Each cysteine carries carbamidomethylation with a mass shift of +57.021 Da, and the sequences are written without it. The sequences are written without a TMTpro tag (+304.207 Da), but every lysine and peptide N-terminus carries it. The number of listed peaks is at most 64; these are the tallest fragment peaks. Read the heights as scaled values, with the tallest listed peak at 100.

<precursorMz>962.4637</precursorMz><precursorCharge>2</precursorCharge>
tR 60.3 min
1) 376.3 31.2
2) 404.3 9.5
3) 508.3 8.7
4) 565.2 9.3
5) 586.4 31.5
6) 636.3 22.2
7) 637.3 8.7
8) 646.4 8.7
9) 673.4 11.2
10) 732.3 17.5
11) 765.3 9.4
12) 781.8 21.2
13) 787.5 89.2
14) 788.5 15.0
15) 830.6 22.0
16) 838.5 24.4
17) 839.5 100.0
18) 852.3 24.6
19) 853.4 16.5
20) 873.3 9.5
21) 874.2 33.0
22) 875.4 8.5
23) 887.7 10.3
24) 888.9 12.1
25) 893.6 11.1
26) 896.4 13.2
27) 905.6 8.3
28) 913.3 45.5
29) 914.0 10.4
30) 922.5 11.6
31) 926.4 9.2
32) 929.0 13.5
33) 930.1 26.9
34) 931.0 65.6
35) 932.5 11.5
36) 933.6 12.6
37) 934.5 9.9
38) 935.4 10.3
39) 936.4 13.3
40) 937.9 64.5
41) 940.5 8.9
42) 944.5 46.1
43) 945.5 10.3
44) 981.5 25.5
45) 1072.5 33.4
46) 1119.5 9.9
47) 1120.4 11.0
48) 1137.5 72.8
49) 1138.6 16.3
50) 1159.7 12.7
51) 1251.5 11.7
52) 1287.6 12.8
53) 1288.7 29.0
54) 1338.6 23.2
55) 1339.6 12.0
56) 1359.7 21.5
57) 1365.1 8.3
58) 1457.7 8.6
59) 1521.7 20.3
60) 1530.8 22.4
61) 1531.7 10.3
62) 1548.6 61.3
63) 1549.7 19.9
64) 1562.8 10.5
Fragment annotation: y_5+ = 508.3, y_6+ = 565.2, y_7+ = 636.3, y_8+ = 765.3, y_9+ = 852.3, y_12+ = 1137.5, y_13+ = 1251.5, y_14+ = 1338.6, y_16+ = 1548.6, b_1+ = 376.3, b_3+ = 586.4, b_4+ = 673.4, b_5+ = 787.5, b_8+ = 1072.5, b_9+ = 1159.7, b_10+ = 1288.7, b_11+ = 1359.7, b_13+ = 1530.8, y_12-NH3+ = 1120.4, y_7+ isotope = 637.3, b_5+ isotope = 788.5, y_9+ isotope = 853.4, y_12+ isotope = 1138.6, y_14+ isotope = 1339.6, b_13+ isotope = 1531.7, y_16+ isotope = 1549.7
Best hit: APISNPGMSEAGNFGGN - 0.99
Calculated monoisotopic mass: 1922.9117 Da; Precursor error: +0.6 ppm; Cleavages seen: 10 of 16; Protein match: Replication protein A 32 kDa subunit (RPA2, P15927); Observed mass: 1922.913 Da; Specificity: one end was not made by the enzyme; Stretches of unproven order: P2-I3, P6-M8, F14-N17

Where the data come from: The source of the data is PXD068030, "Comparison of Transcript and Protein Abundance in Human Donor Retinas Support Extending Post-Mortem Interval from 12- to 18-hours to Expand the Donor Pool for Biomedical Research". Origin (species): Homo sapiens. Experimental condition: material: retina (macular punch inferior to fovea); mixed in multiplex: post-mortem interval 12 h and 18 h, 7 donors; fraction: high pH fraction 21% acetonitrile. Enzyme: trypsin. Instrument = Orbitrap Eclipse; fragmentation = CID. The fragment scans are low resolution (about ±0.5 m/z).